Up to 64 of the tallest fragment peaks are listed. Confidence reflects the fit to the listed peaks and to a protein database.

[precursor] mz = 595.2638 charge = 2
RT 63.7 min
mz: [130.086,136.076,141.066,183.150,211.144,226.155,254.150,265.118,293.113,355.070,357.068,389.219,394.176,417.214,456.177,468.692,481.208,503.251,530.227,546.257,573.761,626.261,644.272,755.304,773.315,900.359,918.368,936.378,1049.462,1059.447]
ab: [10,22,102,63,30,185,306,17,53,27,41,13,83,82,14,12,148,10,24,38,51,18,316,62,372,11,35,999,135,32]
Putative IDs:
1. (carb)-PIYEYSC(cam)SK (confidence 0.60)
Precursor neutral mass: 1188.513 Da
What each peak is:
y1-NH3 130.09
imm(Y) 136.08
b1 141.07
a2 226.16
b2 254.15
int YE-CO 265.12
int YE 293.11
a3 389.22
y3 394.18
b3 417.21
int YEY 456.18
y7^2+ 468.69
y4 481.21
b4 546.26
y5-H2O 626.26
y5 644.27
y6-H2O 755.30
y6 773.32
y7-H2O 918.37
y7 936.38
y8 1049.46

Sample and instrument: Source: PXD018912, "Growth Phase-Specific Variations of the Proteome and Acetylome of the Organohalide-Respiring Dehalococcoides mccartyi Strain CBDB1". The sample was sourced from Dehalococcoides mccartyi CBDB1. The study examines how the proteome and the lysine acetylome of the organohalide-respiring bacterium Dehalococcoides mccartyi strain CBDB1 change across growth phases when it grows on 1,2,3-trichlorobenzene. Triplicate cultures were harvested in exponential and stationary phase. A second experiment also covered the inoculum and a control culture without electron acceptor, alongside transcript quantification of reductive dehalogenase genes. Conditions of this sample: strain: CBDB1; material: cells; medium: carbonate-buffered synthetic medium with acetate, hydrogen and 1,2,3-trichlorobenzene. Proteins were proteolysed with trypsin.